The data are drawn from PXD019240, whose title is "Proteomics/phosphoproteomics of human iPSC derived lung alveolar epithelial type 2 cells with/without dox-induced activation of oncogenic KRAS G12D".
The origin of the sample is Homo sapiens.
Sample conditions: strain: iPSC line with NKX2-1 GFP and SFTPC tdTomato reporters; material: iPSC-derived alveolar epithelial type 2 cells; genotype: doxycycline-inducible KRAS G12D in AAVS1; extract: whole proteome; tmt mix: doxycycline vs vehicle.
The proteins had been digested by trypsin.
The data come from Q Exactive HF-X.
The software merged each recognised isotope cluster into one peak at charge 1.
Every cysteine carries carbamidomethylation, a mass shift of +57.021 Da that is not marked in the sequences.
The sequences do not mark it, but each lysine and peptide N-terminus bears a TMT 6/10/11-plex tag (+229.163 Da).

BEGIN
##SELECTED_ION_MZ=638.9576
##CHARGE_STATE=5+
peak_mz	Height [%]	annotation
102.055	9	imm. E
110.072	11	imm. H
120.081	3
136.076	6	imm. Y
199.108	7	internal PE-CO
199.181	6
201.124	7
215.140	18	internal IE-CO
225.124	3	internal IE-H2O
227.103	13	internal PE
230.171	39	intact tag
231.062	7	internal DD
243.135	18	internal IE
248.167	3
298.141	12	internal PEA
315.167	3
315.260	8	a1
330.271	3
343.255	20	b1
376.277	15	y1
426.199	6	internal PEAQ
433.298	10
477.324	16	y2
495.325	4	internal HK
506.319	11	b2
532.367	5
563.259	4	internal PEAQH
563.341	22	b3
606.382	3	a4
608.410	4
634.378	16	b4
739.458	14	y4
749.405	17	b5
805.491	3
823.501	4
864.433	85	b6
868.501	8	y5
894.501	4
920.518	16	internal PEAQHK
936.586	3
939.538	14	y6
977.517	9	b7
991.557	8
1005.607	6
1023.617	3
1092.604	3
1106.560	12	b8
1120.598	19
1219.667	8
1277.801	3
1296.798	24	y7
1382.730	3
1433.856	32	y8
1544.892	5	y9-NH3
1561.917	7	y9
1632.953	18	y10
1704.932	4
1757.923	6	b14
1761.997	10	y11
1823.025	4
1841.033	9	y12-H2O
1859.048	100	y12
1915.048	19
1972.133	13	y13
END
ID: IYGADDIELLPEAQHKAEVYTK, 0.99
PTMs: only the fixed ones
Calculated monoisotopic mass: 3189.7530 Da
Intensity explained: 83%
Bonds covered: 20 of 21
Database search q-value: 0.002
Measured neutral mass: 3189.752 Da
Stretches of unproven order: V19-Y20